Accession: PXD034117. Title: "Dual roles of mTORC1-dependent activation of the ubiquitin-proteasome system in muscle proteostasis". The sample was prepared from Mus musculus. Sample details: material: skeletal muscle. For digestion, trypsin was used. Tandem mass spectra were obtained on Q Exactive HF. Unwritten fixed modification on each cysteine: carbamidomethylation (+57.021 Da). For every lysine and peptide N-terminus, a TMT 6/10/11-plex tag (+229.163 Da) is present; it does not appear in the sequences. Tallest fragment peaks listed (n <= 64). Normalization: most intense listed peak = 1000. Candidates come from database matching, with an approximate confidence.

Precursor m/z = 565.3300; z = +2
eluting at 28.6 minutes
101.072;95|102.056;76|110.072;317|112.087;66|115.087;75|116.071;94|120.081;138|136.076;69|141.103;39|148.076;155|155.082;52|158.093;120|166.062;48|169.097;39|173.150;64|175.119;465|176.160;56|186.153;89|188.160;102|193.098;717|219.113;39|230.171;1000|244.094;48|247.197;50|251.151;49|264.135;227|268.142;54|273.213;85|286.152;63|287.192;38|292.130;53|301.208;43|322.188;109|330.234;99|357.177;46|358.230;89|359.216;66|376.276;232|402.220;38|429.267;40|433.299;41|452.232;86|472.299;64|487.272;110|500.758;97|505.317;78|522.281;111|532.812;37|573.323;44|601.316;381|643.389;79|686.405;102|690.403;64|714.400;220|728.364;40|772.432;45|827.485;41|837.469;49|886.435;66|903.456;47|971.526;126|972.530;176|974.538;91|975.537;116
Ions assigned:
175.119  y1
643.389  y5
772.432  y6
358.230  b1
487.272  b2
601.316  b3
714.400  b4
827.485  b5
158.093  y1-NH3
286.152  y2-NH3
330.234  a1
573.323  a3
686.405  a4
357.177  internal ENL
101.072  imm(Q)
102.056  imm(E)
112.087  imm(R-NH3)
230.171  intact tag
Best candidate: QENLLQR
Confidence: confident
Chemical formula: C45[13C]4H85N14[15N]O15 | Calculated monoisotopic mass: 1128.6454 Da | Mass error: +0.0 ppm | Matched intensity: 41% | Bonds covered: 6 of 6 | Source protein: Golgin subfamily A member 4 (Golga4, Q91VW5) | Organism: Mus musculus | Measured neutral mass: 1128.645 Da | Order not fixed by the main ion series: none